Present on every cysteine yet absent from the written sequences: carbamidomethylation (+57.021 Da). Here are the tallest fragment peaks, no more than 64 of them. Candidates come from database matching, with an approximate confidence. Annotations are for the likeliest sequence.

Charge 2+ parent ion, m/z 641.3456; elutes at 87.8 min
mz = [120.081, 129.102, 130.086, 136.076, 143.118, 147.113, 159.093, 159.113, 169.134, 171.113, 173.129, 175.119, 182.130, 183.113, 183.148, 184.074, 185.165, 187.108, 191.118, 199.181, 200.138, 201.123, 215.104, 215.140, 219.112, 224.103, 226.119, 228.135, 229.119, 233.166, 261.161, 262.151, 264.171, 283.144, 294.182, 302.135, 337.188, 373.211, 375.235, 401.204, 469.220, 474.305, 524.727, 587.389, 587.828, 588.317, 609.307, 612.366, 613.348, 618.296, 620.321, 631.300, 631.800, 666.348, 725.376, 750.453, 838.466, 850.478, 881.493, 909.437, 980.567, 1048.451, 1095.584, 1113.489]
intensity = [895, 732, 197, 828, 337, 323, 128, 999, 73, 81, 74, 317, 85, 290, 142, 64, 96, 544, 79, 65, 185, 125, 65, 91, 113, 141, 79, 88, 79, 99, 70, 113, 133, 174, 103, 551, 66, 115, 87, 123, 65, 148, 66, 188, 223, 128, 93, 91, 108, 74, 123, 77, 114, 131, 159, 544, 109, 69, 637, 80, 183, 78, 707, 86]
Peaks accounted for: 159.113 [a(2)], 136.076 [immonium Y], 1095.584 [y(9)], 881.493 [y(7)], 302.135 [b(3)], 750.453 [y(6)], 187.108 [b(2)], 175.119 [y(1)], 183.113 [internal LS-H2O], 587.389 [y(5)], 980.567 [y(8)], 474.305 [y(4)], 201.123 [internal LS], 401.204 [b(4)], 373.211 [a(4)], 262.151 [y(2)], 375.235 [y(3)], 173.129 [internal LS-CO], 215.104 [internal VD]
Peptide call: SVDVMYLVLSR (confident, 99%)
Mods: none | Elemental formula: C57H96N14O17S | Calculated monoisotopic mass: 1280.6799 Da | Precursor error: -2.5 ppm | Explained intensity: 50% | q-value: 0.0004 | Cleavage: one end was not made by the enzyme | Order taken from the database: S1-V2

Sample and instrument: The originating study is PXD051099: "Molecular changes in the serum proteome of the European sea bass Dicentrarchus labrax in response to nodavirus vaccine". Derived from Dicentrarchus labrax. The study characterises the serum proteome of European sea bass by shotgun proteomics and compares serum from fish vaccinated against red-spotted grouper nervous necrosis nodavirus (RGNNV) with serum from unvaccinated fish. Conditions of this sample: material: blood serum. The peptides come from proteins digested with trypsin. Spectrometer: Orbitrap Exploris 480.